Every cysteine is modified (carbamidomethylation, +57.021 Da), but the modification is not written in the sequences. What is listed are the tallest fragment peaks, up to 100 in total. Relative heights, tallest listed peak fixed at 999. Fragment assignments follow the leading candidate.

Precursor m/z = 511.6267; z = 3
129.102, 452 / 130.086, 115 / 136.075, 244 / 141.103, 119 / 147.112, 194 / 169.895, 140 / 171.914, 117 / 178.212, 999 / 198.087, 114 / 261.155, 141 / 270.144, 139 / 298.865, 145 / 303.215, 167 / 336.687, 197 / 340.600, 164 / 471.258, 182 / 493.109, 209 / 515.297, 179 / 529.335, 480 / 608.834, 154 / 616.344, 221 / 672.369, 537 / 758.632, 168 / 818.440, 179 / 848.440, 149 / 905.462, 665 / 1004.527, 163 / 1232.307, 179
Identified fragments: y1 +K 147.112 | y2 +N 261.155 | y6 818.440 | y7 +S 905.462 | y8 +V 1004.527 | b5 529.335 | y1-18 129.102 | y1-17 130.086 | y4-18 471.258
Proposed sequence: KISTVVSSK(gg)EVNK
Estimated confidence: strong, 90%
Elemental formula: C65H117N19O23
Intensity explained: 37%
Cleavages seen: 5 of 12
Protein: Signal recognition particle 14 kDa protein (SRP14, P37108)
Taxon: Homo sapiens
Order not shown by the fragments: K1-V5, S8-V11

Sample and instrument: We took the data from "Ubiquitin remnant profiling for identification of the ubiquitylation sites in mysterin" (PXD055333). Species of origin: Homo sapiens. The sample: strain: HEK293T; material: cells; genotype: mysterin RZ finger mutant (H4509A) overexpression; extract: K-ε-GG ubiquitin remnant peptide enrichment. Digested with trypsin. Spectra from Orbitrap Fusion Lumos, fragmentation method HCD.